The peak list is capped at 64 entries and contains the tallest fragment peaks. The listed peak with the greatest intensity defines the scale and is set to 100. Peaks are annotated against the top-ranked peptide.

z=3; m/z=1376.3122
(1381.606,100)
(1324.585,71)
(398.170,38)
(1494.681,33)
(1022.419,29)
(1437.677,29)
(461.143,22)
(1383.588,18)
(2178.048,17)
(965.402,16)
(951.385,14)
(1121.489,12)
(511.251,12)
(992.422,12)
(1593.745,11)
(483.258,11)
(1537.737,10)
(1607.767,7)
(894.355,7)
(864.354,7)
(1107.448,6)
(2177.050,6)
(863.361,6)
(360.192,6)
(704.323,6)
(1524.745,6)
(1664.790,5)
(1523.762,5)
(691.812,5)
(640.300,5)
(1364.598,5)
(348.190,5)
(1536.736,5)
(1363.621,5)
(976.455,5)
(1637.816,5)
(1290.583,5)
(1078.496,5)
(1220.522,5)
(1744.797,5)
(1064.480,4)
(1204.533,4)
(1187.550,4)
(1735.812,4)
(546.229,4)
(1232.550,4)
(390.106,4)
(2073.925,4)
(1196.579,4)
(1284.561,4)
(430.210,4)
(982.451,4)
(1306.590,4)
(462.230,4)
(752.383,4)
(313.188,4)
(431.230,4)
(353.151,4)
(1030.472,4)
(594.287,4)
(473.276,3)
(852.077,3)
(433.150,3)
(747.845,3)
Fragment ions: 704.323 -> y6, 864.354 -> y7 +C[Carbamidomethyl], 951.385 -> y8 +S, 1022.419 -> y9 +A, 1121.489 -> y10 +V, 1284.561 -> y11 +Y, 1381.606 -> y12 +P, 1494.681 -> y13 +L, 747.845 -> y13²⁺, 1593.745 -> y14 +V, 1664.790 -> y15 +A, 1735.812 -> y16 +A, 398.170 -> b3 +YAY, 511.251 -> b4 +I, 982.451 -> b8, 1744.797 -> b15, 1364.598 -> y12-NH3, 1078.496 -> b20-H2O²⁺, 1187.550 -> b22-H2O²⁺, 483.258 -> a4, 313.188 -> int. AAAV, 348.190 -> int. AYI, 360.192 -> int. PYV, 431.230 -> int. PYVA, 433.150 -> int. ASC[Carbamidomethyl]N, 473.276 -> int. VLPY
Leading candidate: YAYIIENDGFTEKAEAEGATFAAAVLPYVASC[Carbamidomethyl]NAED[Carbamidomethyl]AK, very weak / YAYIIENDGFTEKAEAEGATFAAAVLPYVASC[Carbamidomethyl]NAE[Carbamidomethyl]DAK, very weak

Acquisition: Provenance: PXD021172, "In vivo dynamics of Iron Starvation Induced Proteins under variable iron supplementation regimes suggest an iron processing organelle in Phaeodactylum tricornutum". The sample was sourced from Phaeodactylum tricornutum. Recorded for this sample: material: cells. Digestion was done with trypsin. Instrument used: Q Exactive Plus.